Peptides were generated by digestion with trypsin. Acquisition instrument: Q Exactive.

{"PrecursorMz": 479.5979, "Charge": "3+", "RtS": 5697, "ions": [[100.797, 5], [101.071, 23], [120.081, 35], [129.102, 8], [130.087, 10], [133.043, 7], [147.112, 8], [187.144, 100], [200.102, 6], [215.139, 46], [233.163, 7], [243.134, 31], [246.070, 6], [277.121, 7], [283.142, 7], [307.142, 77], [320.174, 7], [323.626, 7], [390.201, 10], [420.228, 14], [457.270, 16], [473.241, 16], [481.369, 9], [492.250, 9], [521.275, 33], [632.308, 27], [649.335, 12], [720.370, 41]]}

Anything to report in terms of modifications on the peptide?
Yes. Present: carbamidomethylation on C11.

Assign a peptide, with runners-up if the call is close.
1. TLIEFIAQTIC(+57.02)K (prob. 99%)

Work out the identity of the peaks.
147.112 (y1), 307.142 (y2), 420.228 (y3), 521.275 (y4), 649.335 (y5), 720.370 (y6), 215.139 (b2), 457.270 (b4), 129.102 (y1-H2O), 130.087 (y1-NH3), 632.308 (y5-NH3), 187.144 (a2), 200.102 (AQ internal), 243.134 (IE internal), 277.121 (EF internal), 390.201 (IEF internal), 101.071 (imm(Q)), 120.081 (imm(F)), 133.043 (imm(C(cam)))

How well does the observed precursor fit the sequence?
The calculated value is m/z 479.5988, and the resulting error is -1.8 ppm.

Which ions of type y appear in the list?
y1, y2, y3, y4, y5 and y6.

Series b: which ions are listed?
b2 and b4.